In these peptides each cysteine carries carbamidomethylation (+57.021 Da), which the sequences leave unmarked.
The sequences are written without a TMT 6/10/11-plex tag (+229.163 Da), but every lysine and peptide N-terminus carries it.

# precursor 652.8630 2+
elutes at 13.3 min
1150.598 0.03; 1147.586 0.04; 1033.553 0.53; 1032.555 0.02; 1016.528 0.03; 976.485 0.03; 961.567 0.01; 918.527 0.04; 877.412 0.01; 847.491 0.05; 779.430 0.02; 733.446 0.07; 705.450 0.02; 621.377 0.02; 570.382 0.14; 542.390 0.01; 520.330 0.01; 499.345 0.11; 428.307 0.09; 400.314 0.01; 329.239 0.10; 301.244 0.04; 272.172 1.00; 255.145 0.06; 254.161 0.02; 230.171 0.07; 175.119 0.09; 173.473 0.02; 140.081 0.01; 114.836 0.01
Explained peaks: {"175.119": "y(1)", "272.172": "y(2)", "877.412": "y(8)", "976.485": "y(9)", "329.239": "b(1)", "428.307": "b(2)", "499.345": "b(3)", "570.382": "b(4)", "733.446": "b(5)", "847.491": "b(6)", "918.527": "b(7)", "1033.553": "b(8)", "254.161": "y(2)-H2O", "255.145": "y(2)-NH3", "1016.528": "b(8)-NH3", "301.244": "a(1)", "400.314": "a(2)", "542.390": "a(4)", "705.450": "a(5)", "230.171": "whole tag"}
First choice: VVAAYNADPR
ID confidence: 99%
Chemical formula: C55[13C]4H94N15[15N]O17; Calculated mass: 1303.7087 Da; Explained intensity: 93%; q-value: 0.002; Organism: Chlamydomonas reinhardtii

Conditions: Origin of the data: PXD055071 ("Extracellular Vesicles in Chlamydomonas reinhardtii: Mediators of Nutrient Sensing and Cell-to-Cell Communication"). The sample is from Chlamydomonas reinhardtii. Recorded for this sample: material: extracellular vesicles from culture medium. The digestion used trypsin. For these measurements the instrument was Orbitrap Fusion and fragmentation was done by HCD.